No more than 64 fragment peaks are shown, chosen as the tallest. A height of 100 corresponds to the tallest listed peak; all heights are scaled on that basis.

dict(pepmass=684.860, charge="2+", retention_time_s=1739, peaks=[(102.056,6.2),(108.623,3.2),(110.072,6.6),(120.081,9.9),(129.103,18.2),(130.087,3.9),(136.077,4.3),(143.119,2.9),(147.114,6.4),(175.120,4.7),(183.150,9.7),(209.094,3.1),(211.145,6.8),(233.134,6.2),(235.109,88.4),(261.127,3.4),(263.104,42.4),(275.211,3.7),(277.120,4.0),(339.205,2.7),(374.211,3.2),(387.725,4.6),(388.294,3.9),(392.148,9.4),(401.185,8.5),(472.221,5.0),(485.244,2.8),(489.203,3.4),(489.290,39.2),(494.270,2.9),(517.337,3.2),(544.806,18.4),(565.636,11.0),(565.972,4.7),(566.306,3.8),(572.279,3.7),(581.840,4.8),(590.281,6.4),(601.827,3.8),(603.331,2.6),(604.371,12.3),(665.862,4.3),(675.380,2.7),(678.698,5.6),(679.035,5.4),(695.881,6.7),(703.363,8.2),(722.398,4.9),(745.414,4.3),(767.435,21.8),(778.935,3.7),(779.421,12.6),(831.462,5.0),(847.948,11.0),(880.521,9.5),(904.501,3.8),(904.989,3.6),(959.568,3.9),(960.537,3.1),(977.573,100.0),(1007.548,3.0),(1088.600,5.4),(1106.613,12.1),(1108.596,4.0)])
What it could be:
1. DFEPLYSELKK, confident
Modified residues: none
Molecular formula: C64H97N13O20
Share of listed intensity explained: 70%
Bonds covered: 9 of 10
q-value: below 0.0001
Measured neutral mass: 1367.705 Da
Residues the ladder does not order: D1-F2
Peak annotations:
102.06  imm(E)
120.08  imm(F)
129.10  y1-H2O
130.09  y1-NH3
136.08  imm(Y)
147.11  y1
183.15  internal PL-CO
211.15  internal PL
235.11  a2
263.10  b2
275.21  y2
277.12  internal FE
374.21  internal PLY
388.29  y3
392.15  b3
489.20  b4
489.29  y8++
517.34  y4
544.81  y9-H2O++
604.37  y5
767.44  y6
880.52  y7
959.57  y8-H2O
977.57  y8
1088.60  y9-H2O
1106.61  y9

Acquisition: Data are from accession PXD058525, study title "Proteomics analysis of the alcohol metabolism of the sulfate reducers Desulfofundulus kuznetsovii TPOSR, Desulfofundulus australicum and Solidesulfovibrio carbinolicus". The proteins were cleaved with trypsin. Setup: Orbitrap Exploris 480, HCD.